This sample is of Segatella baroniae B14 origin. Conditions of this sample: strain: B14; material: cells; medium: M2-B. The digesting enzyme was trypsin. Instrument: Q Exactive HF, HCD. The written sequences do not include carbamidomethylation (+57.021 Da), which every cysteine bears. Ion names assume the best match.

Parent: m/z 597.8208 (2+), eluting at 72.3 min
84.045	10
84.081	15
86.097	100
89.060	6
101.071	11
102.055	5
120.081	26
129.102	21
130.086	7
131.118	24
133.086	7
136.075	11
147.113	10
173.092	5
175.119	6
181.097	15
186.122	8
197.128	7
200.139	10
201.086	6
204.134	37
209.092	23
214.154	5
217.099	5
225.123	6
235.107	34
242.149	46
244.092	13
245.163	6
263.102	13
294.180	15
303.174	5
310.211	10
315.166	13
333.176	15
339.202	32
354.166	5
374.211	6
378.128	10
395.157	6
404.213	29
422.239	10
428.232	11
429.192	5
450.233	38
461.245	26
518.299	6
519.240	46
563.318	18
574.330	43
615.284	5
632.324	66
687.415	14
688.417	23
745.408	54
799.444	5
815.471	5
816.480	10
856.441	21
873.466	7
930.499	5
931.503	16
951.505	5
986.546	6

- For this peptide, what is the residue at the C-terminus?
  Lysine, written K.

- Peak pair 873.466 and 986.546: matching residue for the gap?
  gap=113.080; residue=leucine or isoleucine (L/I); residue mass=113.084

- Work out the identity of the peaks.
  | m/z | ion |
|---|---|
| 84.05 | a1 |
| 84.08 | immonium K-17 |
| 86.10 | immonium L/I |
| 101.07 | immonium Q |
| 102.06 | immonium E |
| 129.10 | y1-18 |
| 130.09 | y1-17 |
| 147.11 | y1 |
| 173.09 | internal AE-28 |
| 181.10 | a2 |
| 186.12 | y2-18 |
| 201.09 | internal AE |
| 204.13 | y2 |
| 209.09 | b2 |
| 214.15 | internal LQ-28 |
| 242.15 | internal LQ |
| 294.18 | a3 |
| 315.17 | y3-18 |
| 333.18 | y3 |
| 339.20 | internal PLQ |
| 404.21 | y4 |
| 422.24 | a4 |
| 428.23 | y8-18^2 |
| 450.23 | b4 |
| 519.24 | y5 |
| 563.32 | b5 |
| 632.32 | y6 |
| 745.41 | y7 |
| 856.44 | y8-17 |
| 873.47 | y8 |
| 986.55 | y9 |

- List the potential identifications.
  [Gln->pyro-Glu]-QPLQLLDAEGK
Probability: 99%
Competing matches: none

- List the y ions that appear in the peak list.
  y1, y2, y3, y4, y5, y6, y7, y8 and y9.